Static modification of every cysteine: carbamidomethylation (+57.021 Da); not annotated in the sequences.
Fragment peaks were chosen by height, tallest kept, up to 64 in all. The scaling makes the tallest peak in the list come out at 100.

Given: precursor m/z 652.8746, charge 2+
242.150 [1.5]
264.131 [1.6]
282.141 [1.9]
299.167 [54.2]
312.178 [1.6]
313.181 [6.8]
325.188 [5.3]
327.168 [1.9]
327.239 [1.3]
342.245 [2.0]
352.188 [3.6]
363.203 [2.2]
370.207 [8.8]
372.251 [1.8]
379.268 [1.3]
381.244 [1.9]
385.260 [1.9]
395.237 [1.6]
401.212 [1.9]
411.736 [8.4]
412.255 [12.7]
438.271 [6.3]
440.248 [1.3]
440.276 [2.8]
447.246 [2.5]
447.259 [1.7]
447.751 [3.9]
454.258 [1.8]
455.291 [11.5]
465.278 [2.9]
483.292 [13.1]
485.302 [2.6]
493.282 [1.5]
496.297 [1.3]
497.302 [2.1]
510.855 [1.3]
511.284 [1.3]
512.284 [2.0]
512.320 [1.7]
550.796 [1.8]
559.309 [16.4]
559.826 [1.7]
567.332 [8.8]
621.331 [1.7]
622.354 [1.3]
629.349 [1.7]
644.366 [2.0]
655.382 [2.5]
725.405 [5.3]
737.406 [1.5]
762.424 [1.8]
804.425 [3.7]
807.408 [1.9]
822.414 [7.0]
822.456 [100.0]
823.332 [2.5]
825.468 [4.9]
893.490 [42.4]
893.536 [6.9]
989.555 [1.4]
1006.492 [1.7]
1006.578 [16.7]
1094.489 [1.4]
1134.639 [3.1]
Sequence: GIQLAPASALAHR
Confidence in the match: confident, 99%
Modified residues: none; Formula: C57H97N19O16; Monoisotopic mass: 1303.7361 Da; Error: -1.1 ppm; Matched intensity: 72%; Backbone bonds with an ion: 8 of 12; From protein: Polysaccharide deacetylase cpaM (cpaM, A0A0H3CCI5); Protein positions: 382-394; Protein's organism: Caulobacter vibrioides; Order not fixed by the main ion series: G1-I2, A7-S8, L10-A11, H12-R13
Matched peaks: 242.150 internal-IQ, 282.141 b3-NH3, 299.167 b3, 312.178 y2, 327.168 internal-APAS, 363.203 y7²⁺, 395.237 b4-NH3, 411.736 y8²⁺, 412.255 b4, 440.248 internal-PASAL, 447.246 y9²⁺, 465.278 b5-H2O, 483.292 b5, 496.297 y4, 511.284 internal-PASALA, 559.309 y11-NH3²⁺, 567.332 y5, 644.366 prec-NH3²⁺, 725.405 y7, 822.456 y8, 893.490 y9, 989.555 y10-NH3, 1006.578 y10, 1134.639 y11

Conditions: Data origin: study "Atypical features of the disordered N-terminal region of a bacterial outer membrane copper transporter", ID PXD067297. organism=Caulobacter vibrioides NA1000. Recorded for this sample: strain: NA1000; medium: PYE. The proteins underwent trypsin digestion. The mass spectrometer used for acquisition was timsTOF Pro.